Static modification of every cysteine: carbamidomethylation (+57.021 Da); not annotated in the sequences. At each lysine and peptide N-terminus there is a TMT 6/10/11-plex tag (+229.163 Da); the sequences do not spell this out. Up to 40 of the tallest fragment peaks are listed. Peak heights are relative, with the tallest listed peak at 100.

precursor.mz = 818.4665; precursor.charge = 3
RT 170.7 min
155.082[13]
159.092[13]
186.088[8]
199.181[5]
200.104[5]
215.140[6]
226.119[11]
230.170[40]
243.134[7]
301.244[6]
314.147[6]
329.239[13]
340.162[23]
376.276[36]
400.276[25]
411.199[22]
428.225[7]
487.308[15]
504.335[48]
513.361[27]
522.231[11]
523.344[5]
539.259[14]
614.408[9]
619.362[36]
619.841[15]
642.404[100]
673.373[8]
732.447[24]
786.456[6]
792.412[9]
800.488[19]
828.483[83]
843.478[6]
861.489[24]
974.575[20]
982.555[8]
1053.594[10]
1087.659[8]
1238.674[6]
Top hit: VAIEWPGANAQLLEIDQK, 0.99
Modified residues: only the fixed ones; Elemental formula: C106[13C]8H183N25[15N]2O32; Bonds covered: 15 of 17; Organism: Homo sapiens
Marked peaks:
b(4) 642.404
b(5) 828.483
y(2) 504.335
tag ion 230.170
y(3) 619.362
y(1) 376.276
b(3) 513.361
b(2) 400.276
y(4) 732.447
y(5) 861.489
PGAN internal 340.162
PGANA internal 411.199
y(6) 974.575
a(5) 800.488
y(2)-NH3 487.308
PGANAQ internal 539.259
b(1) 329.239
PG internal 155.082
immonium W 159.092
PGA internal 226.119
b(8) 1053.594
a(4) 614.408
y(7) 1087.659
b(7) 982.555
AN internal 186.088
IE internal 243.134
a(1) 301.244
b(10) 1238.674
IE-CO internal 215.140
NAQ internal 314.147
y(5)-H2O 843.478
AQ internal 200.104

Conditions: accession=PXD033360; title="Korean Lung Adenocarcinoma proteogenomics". The sample was prepared from Homo sapiens. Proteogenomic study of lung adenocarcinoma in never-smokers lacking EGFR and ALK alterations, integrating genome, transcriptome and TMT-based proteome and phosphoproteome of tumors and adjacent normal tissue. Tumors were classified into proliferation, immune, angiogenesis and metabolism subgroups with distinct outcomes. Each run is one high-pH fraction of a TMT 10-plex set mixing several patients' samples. Recorded for this sample: material: lung tissue; clinical group: never-smoker lung adenocarcinoma without EGFR or ALK alteration; extract: tryptic peptides, high-pH reversed-phase fraction, global proteome; fraction: 2. Protease: trypsin. Which instrument and fragmentation? Q Exactive and HCD.